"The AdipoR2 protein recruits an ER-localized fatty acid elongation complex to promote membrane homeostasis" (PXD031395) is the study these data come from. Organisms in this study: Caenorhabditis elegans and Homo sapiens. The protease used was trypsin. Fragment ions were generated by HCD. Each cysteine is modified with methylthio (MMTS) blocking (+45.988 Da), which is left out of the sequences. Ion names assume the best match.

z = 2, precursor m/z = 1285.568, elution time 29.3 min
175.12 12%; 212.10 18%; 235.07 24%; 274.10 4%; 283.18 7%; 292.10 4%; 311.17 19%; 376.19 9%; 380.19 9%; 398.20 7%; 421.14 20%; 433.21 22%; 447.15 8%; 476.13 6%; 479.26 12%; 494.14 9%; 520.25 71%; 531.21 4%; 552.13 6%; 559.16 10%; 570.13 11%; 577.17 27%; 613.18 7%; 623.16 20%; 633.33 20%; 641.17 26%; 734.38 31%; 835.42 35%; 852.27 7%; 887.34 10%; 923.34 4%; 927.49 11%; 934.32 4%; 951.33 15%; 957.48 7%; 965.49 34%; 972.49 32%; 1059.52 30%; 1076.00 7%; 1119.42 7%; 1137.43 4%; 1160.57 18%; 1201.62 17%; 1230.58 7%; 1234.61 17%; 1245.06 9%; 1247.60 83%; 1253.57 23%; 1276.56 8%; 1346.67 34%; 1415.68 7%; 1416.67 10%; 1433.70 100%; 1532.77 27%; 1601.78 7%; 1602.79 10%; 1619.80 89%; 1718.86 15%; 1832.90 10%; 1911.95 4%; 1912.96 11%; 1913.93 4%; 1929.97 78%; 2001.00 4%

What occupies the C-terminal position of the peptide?
Arginine (R)

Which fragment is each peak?
175.12 = y1 +R; 376.19 = y4 +GGS; 433.21 = y5 +G; 520.25 = y6 +S; 633.33 = y7 +I; 734.38 = y8 +T; 835.42 = y9 +T; 972.49 = y10 +H; 1059.52 = y11 +S; 1160.57 = y12 +T; 1247.60 = y13 +S; 1346.67 = y14 +V; 1433.70 = y15 +S; 1532.77 = y16 +V; 1619.80 = y17 +S; 1718.86 = y18 +V; 1832.90 = y19 +N; 1929.97 = y20 +P; 965.49 = y20++; 2001.00 = y21 +A; 235.07 = b2 +M(ox)S; 292.10 = b3 +G; 421.14 = b4 +E; 570.13 = b5 +C; 641.17 = b6 +A; 852.27 = b8 +PN; 951.33 = b9 +V; 1137.43 = b11 +SV; 1230.58 = y13-NH3; 1415.68 = y15-H2O; 1416.67 = y15-NH3; 1601.78 = y17-H2O; 1911.95 = y20-H2O; 552.13 = b5-H2O; 577.17 = b6-CH4SO; 623.16 = b6-H2O; 887.34 = b9-CH4SO; 934.32 = b9-NH3; 1119.42 = b11-H2O; 613.18 = a6; 923.34 = a9; 1253.57 = precursor-CH4SO++; 1276.56 = precursor-H2O++; 212.10 = internal PN; 274.10 = internal SGE; 311.17 = internal PNV; 398.20 = internal PNVS; 1602.79 = y17-H2O M+1

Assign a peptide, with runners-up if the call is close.
1. M(ox)SGECAPNVSVSVSTSHTTISGGGSR [0.99]

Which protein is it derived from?
Keratin, type II cytoskeletal 1 (KRT1, P04264, Homo sapiens), residues 493 to 518.

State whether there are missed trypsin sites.
Count: 0.

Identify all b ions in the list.
b2, b3, b4, b5, b6, b8, b9 and b11.

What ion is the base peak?
At m/z 1433.70: y15, corresponding to the last 15 residues (SVSTSHTTISGGGSR), charge 1+.